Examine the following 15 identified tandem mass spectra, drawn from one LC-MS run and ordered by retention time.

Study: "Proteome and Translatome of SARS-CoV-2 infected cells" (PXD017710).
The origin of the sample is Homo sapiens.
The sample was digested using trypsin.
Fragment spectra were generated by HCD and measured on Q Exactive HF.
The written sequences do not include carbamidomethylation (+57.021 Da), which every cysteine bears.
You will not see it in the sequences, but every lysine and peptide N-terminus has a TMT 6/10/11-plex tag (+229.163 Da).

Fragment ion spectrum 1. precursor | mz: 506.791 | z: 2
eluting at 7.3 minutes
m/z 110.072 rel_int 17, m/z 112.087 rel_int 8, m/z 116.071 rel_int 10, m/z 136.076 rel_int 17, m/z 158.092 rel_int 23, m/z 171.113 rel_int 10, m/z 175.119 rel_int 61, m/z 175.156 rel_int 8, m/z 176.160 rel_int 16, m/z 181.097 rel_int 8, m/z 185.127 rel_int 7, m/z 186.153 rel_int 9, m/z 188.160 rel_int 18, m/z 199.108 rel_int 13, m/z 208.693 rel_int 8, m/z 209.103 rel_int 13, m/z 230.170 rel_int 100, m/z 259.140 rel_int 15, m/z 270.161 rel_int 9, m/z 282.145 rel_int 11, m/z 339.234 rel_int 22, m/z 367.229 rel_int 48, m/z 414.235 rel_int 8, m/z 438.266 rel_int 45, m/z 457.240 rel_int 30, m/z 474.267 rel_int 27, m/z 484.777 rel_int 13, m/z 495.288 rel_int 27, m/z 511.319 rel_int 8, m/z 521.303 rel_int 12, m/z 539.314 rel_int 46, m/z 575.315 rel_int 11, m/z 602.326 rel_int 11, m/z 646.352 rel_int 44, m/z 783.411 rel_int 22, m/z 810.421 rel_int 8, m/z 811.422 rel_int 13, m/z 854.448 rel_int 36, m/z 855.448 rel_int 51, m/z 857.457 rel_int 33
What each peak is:
* 175.119 = y1
* 474.267 = y4
* 575.315 = y5
* 646.352 = y6
* 367.229 = b1
* 438.266 = b2
* 539.314 = b3
* 158.092 = y1-NH3
* 259.140 = y2-NH3
* 457.240 = y4-NH3
* 521.303 = b3-H2O
* 339.234 = a1
* 511.319 = a3
* 171.113 = int(TP-CO)
* 181.097 = int(TP-H2O)
* 199.108 = int(TP)
* 110.072 = H immonium
* 112.087 = R-NH3 immonium
* 230.170 = intact tag
Top candidate: HATPTTR
Reliability: 95%

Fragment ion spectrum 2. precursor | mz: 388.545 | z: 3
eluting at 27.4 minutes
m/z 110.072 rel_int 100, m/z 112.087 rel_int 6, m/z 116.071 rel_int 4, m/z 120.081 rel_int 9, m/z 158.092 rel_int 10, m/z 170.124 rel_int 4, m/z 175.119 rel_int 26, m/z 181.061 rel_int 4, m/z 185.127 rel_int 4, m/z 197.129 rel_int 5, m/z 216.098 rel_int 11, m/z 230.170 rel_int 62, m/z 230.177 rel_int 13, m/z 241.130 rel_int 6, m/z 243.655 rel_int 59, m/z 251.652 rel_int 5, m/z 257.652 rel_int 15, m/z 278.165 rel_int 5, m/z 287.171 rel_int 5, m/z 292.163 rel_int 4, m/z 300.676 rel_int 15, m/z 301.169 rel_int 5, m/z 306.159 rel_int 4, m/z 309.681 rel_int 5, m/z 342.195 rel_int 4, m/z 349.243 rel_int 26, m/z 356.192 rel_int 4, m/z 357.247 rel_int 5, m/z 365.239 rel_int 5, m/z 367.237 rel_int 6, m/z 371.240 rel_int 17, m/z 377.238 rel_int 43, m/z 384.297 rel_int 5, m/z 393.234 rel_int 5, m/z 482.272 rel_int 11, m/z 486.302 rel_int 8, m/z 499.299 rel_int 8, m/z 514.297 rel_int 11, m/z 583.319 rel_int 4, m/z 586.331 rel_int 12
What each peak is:
* 175.119 = y1
* 377.238 = b1
* 514.297 = b2
* 257.652 = b2 2+
* 301.169 = b3 2+
* 158.092 = y1-NH3
* 371.240 = y3-CH4SO
* 499.299 = y4-CH4SO
* 586.331 = y5-CH4SO
* 583.319 = b3-H2O
* 292.163 = b3-H2O 2+
* 356.192 = b4-H2O 2+
* 349.243 = a1
* 486.302 = a2
* 216.098 = int(SQ)
* 110.072 = H immonium
* 112.087 = R-NH3 immonium
* 120.081 = F immonium
* 230.170 = intact tag
Top candidate: FHSQLM[Oxidation]R
Reliability: 95%

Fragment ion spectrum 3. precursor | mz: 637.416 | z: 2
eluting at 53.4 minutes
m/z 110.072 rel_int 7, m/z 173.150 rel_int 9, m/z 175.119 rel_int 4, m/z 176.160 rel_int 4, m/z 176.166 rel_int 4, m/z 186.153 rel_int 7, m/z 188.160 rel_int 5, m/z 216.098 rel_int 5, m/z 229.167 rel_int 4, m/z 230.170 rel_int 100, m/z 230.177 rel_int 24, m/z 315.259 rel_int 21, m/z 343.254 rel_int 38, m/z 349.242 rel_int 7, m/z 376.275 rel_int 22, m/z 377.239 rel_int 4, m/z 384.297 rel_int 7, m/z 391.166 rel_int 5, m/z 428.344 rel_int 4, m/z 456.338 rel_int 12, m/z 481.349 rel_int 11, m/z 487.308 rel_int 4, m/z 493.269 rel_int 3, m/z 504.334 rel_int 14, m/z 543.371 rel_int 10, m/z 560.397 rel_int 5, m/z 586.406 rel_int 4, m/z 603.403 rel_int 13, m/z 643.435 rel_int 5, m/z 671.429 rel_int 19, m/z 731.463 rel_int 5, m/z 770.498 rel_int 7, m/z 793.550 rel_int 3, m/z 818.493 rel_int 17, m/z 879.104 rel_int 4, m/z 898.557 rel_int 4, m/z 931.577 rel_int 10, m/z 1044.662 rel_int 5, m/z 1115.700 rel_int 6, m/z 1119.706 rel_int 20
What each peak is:
* 376.275 = y1
* 504.334 = y2
* 603.403 = y3
* 731.463 = y4
* 818.493 = y5
* 931.577 = y6
* 343.254 = b1
* 456.338 = b2
* 543.371 = b3
* 671.429 = b4
* 770.498 = b5
* 898.557 = b6
* 487.308 = y2-NH3
* 315.259 = a1
* 428.344 = a2
* 643.435 = a4
* 216.098 = int(SQ)
* 230.170 = intact tag
Top candidate: LISQVQK
Reliability: 99%

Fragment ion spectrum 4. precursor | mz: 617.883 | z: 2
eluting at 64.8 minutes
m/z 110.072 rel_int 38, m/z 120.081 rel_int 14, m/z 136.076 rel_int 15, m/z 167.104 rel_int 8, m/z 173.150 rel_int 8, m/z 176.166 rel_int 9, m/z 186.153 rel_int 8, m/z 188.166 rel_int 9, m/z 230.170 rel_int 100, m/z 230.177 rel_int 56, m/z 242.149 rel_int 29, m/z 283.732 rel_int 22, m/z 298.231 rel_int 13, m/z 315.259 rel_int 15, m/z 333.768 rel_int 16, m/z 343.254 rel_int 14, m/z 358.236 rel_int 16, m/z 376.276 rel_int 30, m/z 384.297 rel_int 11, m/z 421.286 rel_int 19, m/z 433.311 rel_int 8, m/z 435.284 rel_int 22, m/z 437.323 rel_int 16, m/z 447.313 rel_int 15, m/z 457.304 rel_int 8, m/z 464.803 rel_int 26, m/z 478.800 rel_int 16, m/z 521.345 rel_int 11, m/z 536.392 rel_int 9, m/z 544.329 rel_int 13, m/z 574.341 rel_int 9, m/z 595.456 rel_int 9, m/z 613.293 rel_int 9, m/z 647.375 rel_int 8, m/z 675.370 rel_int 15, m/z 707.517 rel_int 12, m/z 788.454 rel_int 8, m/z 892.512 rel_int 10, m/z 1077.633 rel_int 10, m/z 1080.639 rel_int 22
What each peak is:
* 376.276 = y1
* 447.313 = y2
* 892.512 = y6
* 343.254 = b1
* 544.329 = b3
* 675.370 = b4
* 788.454 = b5
* 315.259 = a1
* 647.375 = a4
* 230.170 = intact tag
Top candidate: ISNMIAK
Reliability: 90%
Lower-ranked matches: LNIM[Oxidation]AAK 5%
The fragments do not clearly separate these candidates.

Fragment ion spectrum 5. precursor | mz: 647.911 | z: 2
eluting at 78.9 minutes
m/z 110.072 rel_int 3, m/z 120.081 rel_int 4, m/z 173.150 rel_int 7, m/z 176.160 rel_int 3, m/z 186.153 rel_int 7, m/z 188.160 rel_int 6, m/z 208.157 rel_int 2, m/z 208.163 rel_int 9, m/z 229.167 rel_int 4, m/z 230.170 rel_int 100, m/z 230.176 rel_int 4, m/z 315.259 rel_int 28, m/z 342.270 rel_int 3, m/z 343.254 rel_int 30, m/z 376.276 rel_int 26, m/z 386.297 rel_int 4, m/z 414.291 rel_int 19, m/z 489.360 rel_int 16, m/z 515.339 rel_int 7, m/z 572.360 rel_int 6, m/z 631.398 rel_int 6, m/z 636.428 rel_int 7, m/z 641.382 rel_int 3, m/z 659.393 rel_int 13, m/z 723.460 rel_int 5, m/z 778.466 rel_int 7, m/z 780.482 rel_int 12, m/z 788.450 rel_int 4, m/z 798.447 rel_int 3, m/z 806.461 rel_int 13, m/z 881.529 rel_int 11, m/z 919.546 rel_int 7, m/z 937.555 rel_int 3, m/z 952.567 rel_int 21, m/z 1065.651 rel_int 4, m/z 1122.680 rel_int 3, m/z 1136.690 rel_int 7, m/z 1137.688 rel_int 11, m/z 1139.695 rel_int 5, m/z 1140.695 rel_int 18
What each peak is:
* 376.276 = y1
* 489.360 = y2
* 636.428 = y3
* 723.460 = y4
* 780.482 = y5
* 881.529 = y6
* 952.567 = y7
* 343.254 = b1
* 414.291 = b2
* 515.339 = b3
* 572.360 = b4
* 659.393 = b5
* 806.461 = b6
* 919.546 = b7
* 641.382 = b5-H2O
* 788.450 = b6-H2O
* 315.259 = a1
* 386.297 = a2
* 631.398 = a5
* 778.466 = a6
* 120.081 = F immonium
* 230.170 = intact tag
Top candidate: IATGSFLK
Reliability: 99%

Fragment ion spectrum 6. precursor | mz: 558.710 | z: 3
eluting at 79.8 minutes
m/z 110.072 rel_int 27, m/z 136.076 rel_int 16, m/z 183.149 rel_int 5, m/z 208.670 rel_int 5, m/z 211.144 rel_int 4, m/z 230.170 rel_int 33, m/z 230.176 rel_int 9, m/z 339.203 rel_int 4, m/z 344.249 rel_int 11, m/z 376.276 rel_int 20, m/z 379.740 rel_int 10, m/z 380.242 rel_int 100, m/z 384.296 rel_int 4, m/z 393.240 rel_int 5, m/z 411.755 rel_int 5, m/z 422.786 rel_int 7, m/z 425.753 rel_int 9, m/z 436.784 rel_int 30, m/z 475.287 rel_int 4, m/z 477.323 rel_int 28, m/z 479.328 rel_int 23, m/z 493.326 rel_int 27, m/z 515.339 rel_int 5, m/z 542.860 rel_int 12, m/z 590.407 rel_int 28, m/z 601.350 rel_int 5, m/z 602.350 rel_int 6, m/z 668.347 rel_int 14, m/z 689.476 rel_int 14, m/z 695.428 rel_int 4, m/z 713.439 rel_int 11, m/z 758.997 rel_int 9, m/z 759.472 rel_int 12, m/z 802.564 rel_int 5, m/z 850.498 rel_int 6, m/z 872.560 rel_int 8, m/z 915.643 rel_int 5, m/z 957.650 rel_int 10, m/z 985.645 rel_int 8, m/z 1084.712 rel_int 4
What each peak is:
* 376.276 = y1
* 477.323 = y2
* 590.407 = y3
* 689.476 = y4
* 802.564 = y5
* 915.643 = y6
* 759.472 = b3
* 380.242 = b3 2+
* 872.560 = b4
* 436.784 = b4 2+
* 985.645 = b5
* 493.326 = b5 2+
* 1084.712 = b6
* 542.860 = b6 2+
* 957.650 = a5
* 230.170 = intact tag
Top candidate: KGDLLVLTK
Reliability: 99%

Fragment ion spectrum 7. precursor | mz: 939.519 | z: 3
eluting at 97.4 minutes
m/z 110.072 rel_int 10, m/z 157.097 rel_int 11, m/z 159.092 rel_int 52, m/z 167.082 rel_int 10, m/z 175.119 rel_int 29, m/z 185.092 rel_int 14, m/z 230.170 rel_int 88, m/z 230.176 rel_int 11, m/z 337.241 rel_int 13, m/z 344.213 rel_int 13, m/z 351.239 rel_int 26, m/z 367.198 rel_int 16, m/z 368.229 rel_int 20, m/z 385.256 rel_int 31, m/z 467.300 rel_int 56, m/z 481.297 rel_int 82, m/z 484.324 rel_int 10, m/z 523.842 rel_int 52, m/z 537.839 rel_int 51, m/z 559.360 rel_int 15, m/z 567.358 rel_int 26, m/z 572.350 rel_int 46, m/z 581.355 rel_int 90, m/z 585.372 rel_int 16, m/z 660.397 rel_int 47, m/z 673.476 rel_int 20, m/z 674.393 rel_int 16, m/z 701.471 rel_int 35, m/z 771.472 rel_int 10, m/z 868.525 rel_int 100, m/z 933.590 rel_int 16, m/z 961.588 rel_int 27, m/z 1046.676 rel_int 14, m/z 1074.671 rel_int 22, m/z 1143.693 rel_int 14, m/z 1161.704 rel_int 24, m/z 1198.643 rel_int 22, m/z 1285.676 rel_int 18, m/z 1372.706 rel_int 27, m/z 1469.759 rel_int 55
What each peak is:
* 175.119 = y1
* 385.256 = y3
* 484.324 = y4
* 585.372 = y5
* 771.472 = y7
* 868.525 = y8
* 1198.643 = y12
* 1285.676 = y13
* 1372.706 = y14
* 1469.759 = y15
* 344.213 = b1
* 701.471 = b2
* 351.239 = b2 2+
* 961.588 = b4
* 481.297 = b4 2+
* 1074.671 = b5
* 537.839 = b5 2+
* 1161.704 = b6
* 581.355 = b6 2+
* 674.393 = b7 2+
* 368.229 = y3-NH3
* 467.300 = y4-NH3
* 567.358 = y5-H2O
* 1143.693 = b6-H2O
* 572.350 = b6-H2O 2+
* 673.476 = a2
* 933.590 = a4
* 1046.676 = a5
* 157.097 = int(PS-CO)
* 167.082 = int(PS-H2O)
* 185.092 = int(PS)
* 159.092 = W immonium
* 230.170 = intact tag
Top candidate: NKPYISWPSSGGSEPSVTVPLR
Reliability: 99%

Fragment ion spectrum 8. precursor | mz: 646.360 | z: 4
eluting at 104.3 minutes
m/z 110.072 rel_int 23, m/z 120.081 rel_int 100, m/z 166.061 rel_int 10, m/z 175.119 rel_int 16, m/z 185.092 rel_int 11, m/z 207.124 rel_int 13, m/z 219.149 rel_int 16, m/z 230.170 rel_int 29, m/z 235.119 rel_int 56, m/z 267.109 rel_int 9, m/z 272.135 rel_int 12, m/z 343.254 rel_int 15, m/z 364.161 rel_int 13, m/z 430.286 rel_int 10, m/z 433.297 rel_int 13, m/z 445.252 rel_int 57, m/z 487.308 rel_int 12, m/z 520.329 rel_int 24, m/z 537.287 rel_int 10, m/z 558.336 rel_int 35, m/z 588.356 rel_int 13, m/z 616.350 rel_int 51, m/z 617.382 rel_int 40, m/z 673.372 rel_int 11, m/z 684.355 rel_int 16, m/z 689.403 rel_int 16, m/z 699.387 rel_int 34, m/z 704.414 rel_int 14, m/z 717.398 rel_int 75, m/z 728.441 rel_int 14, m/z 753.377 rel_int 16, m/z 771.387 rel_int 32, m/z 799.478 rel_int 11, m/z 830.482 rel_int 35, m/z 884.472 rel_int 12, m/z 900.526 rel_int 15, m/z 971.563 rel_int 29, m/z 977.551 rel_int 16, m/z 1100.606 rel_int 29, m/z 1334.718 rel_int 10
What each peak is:
* 175.119 = y1
* 445.252 = y4
* 558.336 = y5
* 728.441 = y7
* 799.478 = y8
* 900.526 = y9
* 971.563 = y10
* 1100.606 = y11
* 1334.718 = y13
* 343.254 = b1
* 430.286 = b2
* 487.308 = b3
* 616.350 = b4
* 717.398 = b5
* 830.482 = b6
* 977.551 = b7
* 272.135 = y2-NH3
* 588.356 = a4
* 689.403 = a5
* 207.124 = int(PH-CO)
* 235.119 = int(PH)
* 267.109 = int(HE)
* 364.161 = int(PHE)
* 110.072 = H immonium
* 120.081 = F immonium
* 230.170 = intact tag
Top candidate: ISGETIFVTAPHEATAGIIGVNR
Reliability: 99%
Probable co-eluting peptide: GYSFSLTTFSPSGK (3+, m/z 646.35): y2 433.297, y3 520.329, b3 537.287, y4 617.382, b4 684.355, y5 704.414, b5 771.387, b6 884.472

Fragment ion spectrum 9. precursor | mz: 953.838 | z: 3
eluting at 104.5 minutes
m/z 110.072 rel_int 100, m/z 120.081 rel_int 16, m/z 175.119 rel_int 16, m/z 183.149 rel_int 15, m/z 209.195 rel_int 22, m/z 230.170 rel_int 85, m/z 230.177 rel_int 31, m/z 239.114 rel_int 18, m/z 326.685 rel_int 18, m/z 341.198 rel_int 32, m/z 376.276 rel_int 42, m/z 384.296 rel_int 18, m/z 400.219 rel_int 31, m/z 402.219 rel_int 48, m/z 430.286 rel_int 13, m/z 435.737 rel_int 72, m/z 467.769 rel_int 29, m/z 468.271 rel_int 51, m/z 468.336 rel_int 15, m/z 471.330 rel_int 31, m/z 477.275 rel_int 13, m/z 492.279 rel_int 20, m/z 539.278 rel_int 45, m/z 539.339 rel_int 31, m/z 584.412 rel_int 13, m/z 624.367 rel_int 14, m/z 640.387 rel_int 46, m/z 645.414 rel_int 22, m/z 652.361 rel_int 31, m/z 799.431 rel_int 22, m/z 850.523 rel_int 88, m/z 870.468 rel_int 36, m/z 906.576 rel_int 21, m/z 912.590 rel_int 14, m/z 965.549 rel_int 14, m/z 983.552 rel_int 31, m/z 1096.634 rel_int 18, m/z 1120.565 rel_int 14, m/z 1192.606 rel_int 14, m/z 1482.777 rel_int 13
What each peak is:
* 376.276 = y1
* 539.339 = y2
* 640.387 = y3
* 850.523 = y5
* 965.549 = y6
* 402.219 = b2
* 539.278 = b3
* 652.361 = b4
* 326.685 = b4 2+
* 799.431 = b5
* 400.219 = b5 2+
* 870.468 = b6
* 435.737 = b6 2+
* 983.552 = b7
* 492.279 = b7 2+
* 1096.634 = b8
* 1482.777 = b12-H2O
* 624.367 = a4
* 239.114 = int(TH)
* 110.072 = H immonium
* 120.081 = F immonium
* 230.170 = intact tag
Top candidate: GDHLFALLSSETHQEDPITYK
Reliability: 99%

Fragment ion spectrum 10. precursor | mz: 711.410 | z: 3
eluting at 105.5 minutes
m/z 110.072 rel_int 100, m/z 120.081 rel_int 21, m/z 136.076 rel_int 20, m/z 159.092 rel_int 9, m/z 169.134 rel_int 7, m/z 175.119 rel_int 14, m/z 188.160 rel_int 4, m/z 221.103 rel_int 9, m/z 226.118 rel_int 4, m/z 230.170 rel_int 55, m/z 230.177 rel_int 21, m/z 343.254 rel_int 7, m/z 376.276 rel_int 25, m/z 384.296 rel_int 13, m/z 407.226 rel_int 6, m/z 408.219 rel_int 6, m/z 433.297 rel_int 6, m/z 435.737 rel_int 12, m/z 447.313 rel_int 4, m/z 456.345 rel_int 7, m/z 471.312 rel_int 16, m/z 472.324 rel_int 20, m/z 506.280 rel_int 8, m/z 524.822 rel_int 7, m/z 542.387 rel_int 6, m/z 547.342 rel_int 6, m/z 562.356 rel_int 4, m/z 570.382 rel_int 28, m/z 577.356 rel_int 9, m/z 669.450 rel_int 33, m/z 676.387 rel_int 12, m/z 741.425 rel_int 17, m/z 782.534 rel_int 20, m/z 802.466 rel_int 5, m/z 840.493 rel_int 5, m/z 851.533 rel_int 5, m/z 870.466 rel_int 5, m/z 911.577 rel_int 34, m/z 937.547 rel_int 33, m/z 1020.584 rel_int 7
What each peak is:
* 175.119 = y1
* 472.324 = y4
* 741.425 = y7
* 840.493 = y8
* 937.547 = y9
* 343.254 = b1
* 471.312 = b2
* 570.382 = b3
* 669.450 = b4
* 782.534 = b5
* 911.577 = b6
* 524.822 = b7 2+
* 1020.584 = y10-CH4SO
* 542.387 = a3
* 110.072 = H immonium
* 230.170 = intact tag
Top candidate: LQVVLEHM[Oxidation]PVGPDAILR
Reliability: 99%

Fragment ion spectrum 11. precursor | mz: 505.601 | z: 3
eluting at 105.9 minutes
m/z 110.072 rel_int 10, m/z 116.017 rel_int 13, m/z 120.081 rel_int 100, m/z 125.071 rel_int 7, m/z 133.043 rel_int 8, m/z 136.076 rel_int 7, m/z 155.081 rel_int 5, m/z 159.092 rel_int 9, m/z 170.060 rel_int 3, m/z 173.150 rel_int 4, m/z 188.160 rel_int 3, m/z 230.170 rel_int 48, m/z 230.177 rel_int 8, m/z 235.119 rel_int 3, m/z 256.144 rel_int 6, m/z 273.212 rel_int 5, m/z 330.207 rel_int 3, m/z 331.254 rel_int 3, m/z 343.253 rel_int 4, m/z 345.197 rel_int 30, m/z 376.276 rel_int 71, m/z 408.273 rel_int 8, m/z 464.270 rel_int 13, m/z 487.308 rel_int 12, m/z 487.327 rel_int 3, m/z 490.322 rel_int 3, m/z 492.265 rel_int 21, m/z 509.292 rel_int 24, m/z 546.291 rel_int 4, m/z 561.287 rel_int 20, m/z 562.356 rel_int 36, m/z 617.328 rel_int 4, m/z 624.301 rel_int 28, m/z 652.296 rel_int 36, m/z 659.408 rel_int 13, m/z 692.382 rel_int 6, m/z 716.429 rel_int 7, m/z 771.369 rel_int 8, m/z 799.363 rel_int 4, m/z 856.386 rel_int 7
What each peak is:
* 376.276 = y1
* 562.356 = y2
* 659.408 = y3
* 330.207 = y3 2+
* 716.429 = y4
* 345.197 = b1
* 492.265 = b2
* 652.296 = b3
* 799.363 = b4
* 856.386 = b5
* 464.270 = a2
* 624.301 = a3
* 771.369 = a4
* 155.081 = int(GP)
* 120.081 = F immonium
* 133.043 = C(cam) immonium
* 159.092 = W immonium
* 230.170 = intact tag
Top candidate: DFCFGPWK
Reliability: 99%

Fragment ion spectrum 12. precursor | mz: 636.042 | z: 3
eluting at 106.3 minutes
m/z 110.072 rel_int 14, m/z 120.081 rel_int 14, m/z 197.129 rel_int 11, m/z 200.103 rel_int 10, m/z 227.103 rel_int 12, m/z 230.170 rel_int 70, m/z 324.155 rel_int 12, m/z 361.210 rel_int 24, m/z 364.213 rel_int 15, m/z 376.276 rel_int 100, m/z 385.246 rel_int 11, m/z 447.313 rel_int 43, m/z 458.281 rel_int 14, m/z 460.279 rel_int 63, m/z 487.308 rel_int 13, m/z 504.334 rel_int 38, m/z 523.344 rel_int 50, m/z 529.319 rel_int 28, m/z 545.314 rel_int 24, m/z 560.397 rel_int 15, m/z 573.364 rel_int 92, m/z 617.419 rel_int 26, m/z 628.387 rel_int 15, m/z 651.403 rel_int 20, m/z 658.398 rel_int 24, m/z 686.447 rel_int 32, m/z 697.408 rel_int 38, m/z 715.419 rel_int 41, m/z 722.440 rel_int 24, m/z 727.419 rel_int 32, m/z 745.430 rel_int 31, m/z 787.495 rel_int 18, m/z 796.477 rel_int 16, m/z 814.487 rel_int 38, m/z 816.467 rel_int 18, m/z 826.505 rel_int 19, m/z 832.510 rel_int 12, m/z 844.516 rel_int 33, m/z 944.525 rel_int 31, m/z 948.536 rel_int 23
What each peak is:
* 376.276 = y1
* 447.313 = y2
* 560.397 = y3
* 529.319 = b3
* 628.387 = b4
* 715.419 = b5
* 814.487 = b6
* 787.495 = y6-H2O
* 844.516 = y7-H2O
* 697.408 = b5-H2O
* 796.477 = b6-H2O
* 230.170 = intact tag
Top candidate: AIDVSVMVGGSTLAK
Reliability: 99%

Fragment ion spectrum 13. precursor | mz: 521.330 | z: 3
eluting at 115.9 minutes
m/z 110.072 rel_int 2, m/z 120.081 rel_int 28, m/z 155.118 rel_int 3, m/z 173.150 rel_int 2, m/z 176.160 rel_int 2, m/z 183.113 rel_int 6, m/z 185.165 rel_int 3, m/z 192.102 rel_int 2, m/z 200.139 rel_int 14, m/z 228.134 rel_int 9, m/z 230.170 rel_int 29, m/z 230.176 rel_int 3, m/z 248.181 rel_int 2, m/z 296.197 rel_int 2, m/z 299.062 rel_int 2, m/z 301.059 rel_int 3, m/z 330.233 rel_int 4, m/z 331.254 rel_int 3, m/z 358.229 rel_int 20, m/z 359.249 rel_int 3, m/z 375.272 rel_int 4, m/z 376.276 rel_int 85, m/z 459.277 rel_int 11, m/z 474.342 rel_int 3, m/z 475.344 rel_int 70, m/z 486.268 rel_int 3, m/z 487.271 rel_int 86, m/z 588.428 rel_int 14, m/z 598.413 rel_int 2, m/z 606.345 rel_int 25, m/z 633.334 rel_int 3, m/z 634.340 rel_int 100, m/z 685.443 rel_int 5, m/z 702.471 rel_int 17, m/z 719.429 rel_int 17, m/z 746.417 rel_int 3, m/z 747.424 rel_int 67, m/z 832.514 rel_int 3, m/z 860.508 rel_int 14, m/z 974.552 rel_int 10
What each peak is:
* 376.276 = y1
* 475.344 = y2
* 588.428 = y3
* 702.471 = y4
* 358.229 = b1
* 487.271 = b2
* 634.340 = b3
* 747.424 = b4
* 860.508 = b5
* 974.552 = b6
* 359.249 = y1-NH3
* 685.443 = y4-NH3
* 330.233 = a1
* 459.277 = a2
* 606.345 = a3
* 719.429 = a4
* 832.514 = a5
* 200.139 = int(IN-CO)
* 228.134 = int(IN)
* 120.081 = F immonium
* 230.170 = intact tag
Top candidate: QEFLINLVK
Reliability: 99%

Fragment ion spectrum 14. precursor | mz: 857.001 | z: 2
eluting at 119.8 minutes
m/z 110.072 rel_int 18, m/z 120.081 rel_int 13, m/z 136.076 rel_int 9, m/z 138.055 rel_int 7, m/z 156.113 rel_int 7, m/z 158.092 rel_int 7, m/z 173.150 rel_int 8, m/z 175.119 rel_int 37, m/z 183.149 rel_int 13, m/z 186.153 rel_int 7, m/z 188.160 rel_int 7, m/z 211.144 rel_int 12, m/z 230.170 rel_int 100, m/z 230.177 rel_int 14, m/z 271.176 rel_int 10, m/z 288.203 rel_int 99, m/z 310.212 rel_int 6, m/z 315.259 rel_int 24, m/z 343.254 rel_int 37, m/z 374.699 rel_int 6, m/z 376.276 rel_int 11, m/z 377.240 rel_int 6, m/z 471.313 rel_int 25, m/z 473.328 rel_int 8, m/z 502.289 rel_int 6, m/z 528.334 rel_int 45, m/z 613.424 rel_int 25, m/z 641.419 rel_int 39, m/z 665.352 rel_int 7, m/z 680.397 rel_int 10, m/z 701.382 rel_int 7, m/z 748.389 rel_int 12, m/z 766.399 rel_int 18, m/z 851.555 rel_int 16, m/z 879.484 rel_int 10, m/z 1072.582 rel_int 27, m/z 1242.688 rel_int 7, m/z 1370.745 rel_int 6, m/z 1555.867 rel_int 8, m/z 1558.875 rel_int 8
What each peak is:
* 175.119 = y1
* 288.203 = y2
* 1072.582 = y10
* 1242.688 = y12
* 1370.745 = y13
* 343.254 = b1
* 471.313 = b2
* 528.334 = b3
* 641.419 = b4
* 851.555 = b6
* 158.092 = y1-NH3
* 271.176 = y2-NH3
* 315.259 = a1
* 613.424 = a4
* 183.149 = int(LP-CO)
* 211.144 = int(LP)
* 310.212 = int(PIV)
* 230.170 = intact tag
Top candidate: LQGLPIVAGTMDIR
Reliability: 99%

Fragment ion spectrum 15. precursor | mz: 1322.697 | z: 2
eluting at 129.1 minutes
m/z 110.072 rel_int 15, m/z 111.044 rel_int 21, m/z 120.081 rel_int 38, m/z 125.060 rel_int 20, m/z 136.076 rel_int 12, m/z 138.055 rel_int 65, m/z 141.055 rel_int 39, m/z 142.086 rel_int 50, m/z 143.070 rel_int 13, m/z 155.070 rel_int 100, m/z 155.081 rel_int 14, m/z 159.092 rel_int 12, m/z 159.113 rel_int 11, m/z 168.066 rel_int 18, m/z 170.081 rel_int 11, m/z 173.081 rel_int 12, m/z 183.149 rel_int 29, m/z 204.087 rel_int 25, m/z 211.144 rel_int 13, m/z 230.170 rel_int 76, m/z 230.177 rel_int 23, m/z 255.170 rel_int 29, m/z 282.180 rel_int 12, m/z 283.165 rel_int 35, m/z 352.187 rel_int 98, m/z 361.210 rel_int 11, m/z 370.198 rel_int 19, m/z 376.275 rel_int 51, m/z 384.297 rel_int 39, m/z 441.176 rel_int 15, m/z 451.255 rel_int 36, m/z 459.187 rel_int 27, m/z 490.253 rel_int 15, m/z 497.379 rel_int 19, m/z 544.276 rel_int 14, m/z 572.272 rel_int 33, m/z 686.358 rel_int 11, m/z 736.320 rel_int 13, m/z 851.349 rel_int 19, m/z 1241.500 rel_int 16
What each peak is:
* 376.275 = y1
* 361.210 = b1
* 490.253 = b2
* 736.320 = b4
* 851.349 = b5
* 1241.500 = b8
* 120.081 = F immonium
* 230.170 = intact tag
Top candidate: MEMDDFNEVFQILLNTVK
Reliability: 90%